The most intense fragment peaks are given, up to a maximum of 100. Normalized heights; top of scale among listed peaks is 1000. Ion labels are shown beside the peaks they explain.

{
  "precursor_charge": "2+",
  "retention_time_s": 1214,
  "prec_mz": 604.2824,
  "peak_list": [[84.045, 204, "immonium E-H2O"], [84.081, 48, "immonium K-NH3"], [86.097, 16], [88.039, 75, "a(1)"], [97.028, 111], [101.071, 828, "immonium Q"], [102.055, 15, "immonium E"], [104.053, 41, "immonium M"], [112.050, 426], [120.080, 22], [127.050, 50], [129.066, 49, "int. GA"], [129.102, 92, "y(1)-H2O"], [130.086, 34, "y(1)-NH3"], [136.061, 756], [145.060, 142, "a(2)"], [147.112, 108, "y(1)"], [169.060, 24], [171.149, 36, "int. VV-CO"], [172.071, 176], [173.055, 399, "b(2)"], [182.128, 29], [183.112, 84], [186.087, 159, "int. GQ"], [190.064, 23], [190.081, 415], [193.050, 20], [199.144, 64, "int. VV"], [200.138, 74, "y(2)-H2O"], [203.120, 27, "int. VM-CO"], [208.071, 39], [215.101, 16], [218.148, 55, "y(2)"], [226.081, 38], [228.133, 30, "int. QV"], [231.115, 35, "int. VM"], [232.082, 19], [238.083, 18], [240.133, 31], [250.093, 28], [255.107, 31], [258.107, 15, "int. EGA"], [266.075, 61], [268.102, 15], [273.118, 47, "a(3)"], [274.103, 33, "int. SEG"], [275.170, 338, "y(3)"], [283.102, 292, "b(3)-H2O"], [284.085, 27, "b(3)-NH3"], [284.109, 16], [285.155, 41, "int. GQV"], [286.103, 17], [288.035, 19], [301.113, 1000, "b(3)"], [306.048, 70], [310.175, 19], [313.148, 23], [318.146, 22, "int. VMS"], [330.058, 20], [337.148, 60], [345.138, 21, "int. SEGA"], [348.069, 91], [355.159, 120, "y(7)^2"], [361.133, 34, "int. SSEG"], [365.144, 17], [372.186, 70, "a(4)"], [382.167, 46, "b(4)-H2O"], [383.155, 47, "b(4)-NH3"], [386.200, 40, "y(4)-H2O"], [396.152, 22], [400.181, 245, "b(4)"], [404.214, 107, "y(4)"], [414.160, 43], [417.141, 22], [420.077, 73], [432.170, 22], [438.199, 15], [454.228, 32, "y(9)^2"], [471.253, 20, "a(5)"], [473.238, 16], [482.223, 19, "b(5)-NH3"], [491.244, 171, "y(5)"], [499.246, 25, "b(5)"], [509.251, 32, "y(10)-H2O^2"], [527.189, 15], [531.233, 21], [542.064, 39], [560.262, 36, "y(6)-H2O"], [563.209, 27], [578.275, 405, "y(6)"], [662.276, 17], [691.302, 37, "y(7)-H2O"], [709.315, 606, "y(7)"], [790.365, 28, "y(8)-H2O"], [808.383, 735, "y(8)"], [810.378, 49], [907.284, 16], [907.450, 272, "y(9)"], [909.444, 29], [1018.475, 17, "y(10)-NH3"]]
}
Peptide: DGQVVMSSEGAK
ID confidence: 0.99
PTMs: none; Monoisotopic mass: 1206.5551 Da; Error: -4.0 ppm; Protein match: Lipoprotein (NITMOv2_1899, A0A0K2GBS1); Taxon: Nitrospira moscoviensis; Measured neutral mass: 1206.550 Da; Order not fixed by the main ion series: D1-G2

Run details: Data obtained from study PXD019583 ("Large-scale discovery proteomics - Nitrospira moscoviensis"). The sample comes from Nitrospira moscoviensis. Recorded for this sample: run type: fraction series; strain: M-1; genome: NZ_CP011801.1; material: cells; medium: NOB mineral salts medium with nitrite; setting: membrane bioreactor, steady state; extract: soluble protein fraction, high pH reversed-phase fractionated; fraction: high pH fraction 1. The digest was prepared with trypsin. Acquisition instrument: Q Exactive.